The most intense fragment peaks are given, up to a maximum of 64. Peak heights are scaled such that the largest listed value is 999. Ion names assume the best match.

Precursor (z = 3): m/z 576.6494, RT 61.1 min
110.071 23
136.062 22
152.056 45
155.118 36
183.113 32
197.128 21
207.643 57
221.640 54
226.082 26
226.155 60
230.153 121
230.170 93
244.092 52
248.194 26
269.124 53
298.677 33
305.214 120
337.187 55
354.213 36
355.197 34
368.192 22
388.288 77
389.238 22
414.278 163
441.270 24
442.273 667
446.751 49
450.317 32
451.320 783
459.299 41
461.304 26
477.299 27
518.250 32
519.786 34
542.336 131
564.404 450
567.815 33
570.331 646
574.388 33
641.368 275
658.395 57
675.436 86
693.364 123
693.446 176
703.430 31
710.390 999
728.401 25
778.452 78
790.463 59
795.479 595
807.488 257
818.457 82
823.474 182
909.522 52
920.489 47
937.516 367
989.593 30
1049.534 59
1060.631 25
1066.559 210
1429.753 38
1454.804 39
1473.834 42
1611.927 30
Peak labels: 710.390 b(4)-H3PO4, 451.320 y(1), 442.273 b(1), 570.331 b(2), 564.404 y(2), 937.516 b(6)-H3PO4, 641.368 b(3), 807.488 y(4), 1066.559 b(7)-H3PO4, 823.474 b(5)-H3PO4, 693.446 y(3), 414.278 a(1), 542.336 a(2), 305.214 cleaved tag, 675.436 y(3)-H2O, 790.463 y(4)-NH3, 221.640 b(1)++, 244.092 int. NE, 518.250 b(6)++, 989.593 y(6)-H3PO4, 226.082 int. NE-H2O, 1060.631 y(7)-H3PO4, 110.071 H immonium
Top candidate: (+304.21)-HQAS(+79.97)INELK(+304.21)
Conf.: 99%
Modifications: a TMTpro tag on the N-terminus, phosphorylation on S4 and a TMTpro tag on K9
Molecular formula: C60[13C]14H125N16[15N]4O24P
Error: -0.0 ppm
Share of listed intensity explained: 70%
Cleavages seen: 7 of 8
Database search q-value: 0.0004
From protein: Band 4.1-like protein 1 (Epb41l1, Q9Z2H5)
Taxon: Mus musculus

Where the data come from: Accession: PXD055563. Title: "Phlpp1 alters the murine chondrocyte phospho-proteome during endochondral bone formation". In terms of species, the sample is from Mus musculus. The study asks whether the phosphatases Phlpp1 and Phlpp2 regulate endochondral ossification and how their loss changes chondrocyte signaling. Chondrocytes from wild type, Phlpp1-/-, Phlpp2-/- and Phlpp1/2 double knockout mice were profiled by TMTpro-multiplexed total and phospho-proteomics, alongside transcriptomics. Sample conditions: material: chondrocytes; extract: phosphopeptide enriched (Fe-NTA); fraction: 07. Protein cleavage by trypsin. The instrument was Orbitrap Fusion Lumos.